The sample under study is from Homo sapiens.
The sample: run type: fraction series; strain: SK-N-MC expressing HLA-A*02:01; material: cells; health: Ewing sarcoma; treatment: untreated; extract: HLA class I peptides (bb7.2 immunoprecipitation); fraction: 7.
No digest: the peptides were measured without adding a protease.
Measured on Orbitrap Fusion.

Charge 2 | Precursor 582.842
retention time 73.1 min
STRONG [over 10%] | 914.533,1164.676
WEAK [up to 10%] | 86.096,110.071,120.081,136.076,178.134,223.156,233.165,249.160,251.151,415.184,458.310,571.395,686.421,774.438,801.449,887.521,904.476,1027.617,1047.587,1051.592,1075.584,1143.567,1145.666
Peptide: HIIDDALVRL
Assignment confidence: 0.60
Other possibilities: HLVEDLRGLL - 0.40
Observed mass: 1163.669 Da
Peak labels (first sequence): p at 1164.676, y8 at 914.533, a2 at 223.156, H immonium at 110.071, y7 at 801.449, y9 at 1027.617, b2 at 251.151, y5 at 571.395, y6 at 686.421, L/I immonium at 86.096, internal IDDA at 415.184